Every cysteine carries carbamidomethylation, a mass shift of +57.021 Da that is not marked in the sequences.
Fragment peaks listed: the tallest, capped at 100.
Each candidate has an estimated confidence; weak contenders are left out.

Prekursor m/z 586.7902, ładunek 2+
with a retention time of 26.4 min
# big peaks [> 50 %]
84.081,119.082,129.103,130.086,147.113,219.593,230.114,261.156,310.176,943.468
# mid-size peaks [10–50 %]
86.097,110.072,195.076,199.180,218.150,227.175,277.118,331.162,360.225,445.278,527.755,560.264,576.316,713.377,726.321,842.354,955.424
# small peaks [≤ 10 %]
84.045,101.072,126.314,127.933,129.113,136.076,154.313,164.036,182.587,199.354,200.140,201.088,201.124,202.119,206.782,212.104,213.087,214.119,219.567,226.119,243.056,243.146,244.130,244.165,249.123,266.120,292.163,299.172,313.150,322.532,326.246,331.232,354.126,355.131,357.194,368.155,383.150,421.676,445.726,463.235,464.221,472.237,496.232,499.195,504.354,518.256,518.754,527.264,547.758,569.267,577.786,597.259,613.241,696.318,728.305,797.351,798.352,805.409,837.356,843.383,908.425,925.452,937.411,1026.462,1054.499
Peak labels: immonium E-H2O 84.045, immonium K-NH3 84.081, immonium L/I 86.097, immonium Q 101.072, immonium H 110.072, y1-H2O+ 129.103, y1-NH3+ 130.086, y1+ 147.113, y2-H2O+ 200.140, y2-NH3+ 201.124, a2+ 202.119, b2-H2O+ 212.104, b2-NH3+ 213.087, y2+ 218.150, b2+ 230.114, internal-NLA 299.172, b3-H2O+ 313.150, b3+ 331.162, y3+ 331.232, y6++ 357.194, internal-TEH 368.155, internal-HMN 383.150, b7++ 421.676, y4+ 445.278, y8-H2O++ 463.235, y8++ 472.237, internal-HMNL 496.232, internal-TEHM 499.195, y9-H2O++ 527.264, y9-NH3++ 527.755, a5+ 569.267, y5+ 576.316, parent-H2O++ 577.786, b5+ 597.259, y6+ 713.377, b6+ 728.305, b7+ 842.354, y8-H2O+ 925.452, b8-H2O+ 937.411, y8+ 943.468, b8+ 955.424, b9+ 1026.462, y9-NH3+ 1054.499
Shortlist:
  TQTEHMNLAK, probability 99%
Mods: none
Theoretical neutral mass: 1171.5656 Da
Protein's organism: Drosophila melanogaster
Neutral mass: 1171.566 Da
Order not shown by the fragments: T1-Q2

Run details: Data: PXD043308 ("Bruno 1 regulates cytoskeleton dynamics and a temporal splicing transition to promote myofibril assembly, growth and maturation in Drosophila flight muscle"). This one is from Drosophila melanogaster. Sample conditions: material: flight muscle. Proteins were proteolysed with trypsin. Fragmentation was carried out by HCD, with Q Exactive HF as the instrument.